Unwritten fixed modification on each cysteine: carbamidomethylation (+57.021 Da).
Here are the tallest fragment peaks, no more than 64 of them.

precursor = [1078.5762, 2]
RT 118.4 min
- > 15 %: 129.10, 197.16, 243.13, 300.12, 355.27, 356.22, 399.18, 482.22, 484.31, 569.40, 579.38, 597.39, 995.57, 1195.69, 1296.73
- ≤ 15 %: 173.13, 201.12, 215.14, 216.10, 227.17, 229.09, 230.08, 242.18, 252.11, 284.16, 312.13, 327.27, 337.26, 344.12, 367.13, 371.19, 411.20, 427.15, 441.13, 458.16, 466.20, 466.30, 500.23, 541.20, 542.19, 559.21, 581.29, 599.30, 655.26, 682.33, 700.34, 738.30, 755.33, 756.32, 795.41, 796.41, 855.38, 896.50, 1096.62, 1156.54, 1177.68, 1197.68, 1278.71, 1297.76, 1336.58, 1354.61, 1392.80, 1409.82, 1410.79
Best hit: KLLEIPSDVTVTLNDNNTVA
Certainty: 99%
Modified residues: none
Monoisotopic mass: 2155.1372 Da
Error: +0.3 ppm
Cleavages seen: 10 of 19
Protein: Large ribosomal subunit protein uL6 (rplF, P46898)
Position in protein: 7-26
Specificity: one end was not made by the enzyme
Peaks accounted for: b2 242.18, b3 355.27, b4 484.31, b5 597.39, b8 896.50, b9 995.57, b10 1096.62, b11 1195.69, b12 1296.73, b13 1409.82, b3-H2O 337.26, b4-H2O 466.30, b5-H2O 579.38, b11-H2O 1177.68, b12-H2O 1278.71, b13-NH3 1392.80, a3 327.27, a5 569.40, internal-PSD 300.12, internal-NDN 344.12, internal-LLE 356.22, internal-PSDV 399.18, internal-NDNN 458.16, internal-PSDVT 500.23, internal-PSDVTV 599.30

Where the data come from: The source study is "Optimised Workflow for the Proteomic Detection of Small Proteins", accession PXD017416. Sample organism: Bacillus subtilis subsp. subtilis str. 168. The sample: strain: 168 trp+; material: cells (intracellular proteins); extract: Lys-C digest; method: Q Exactive, HCD. Precursors were fragmented using HCD.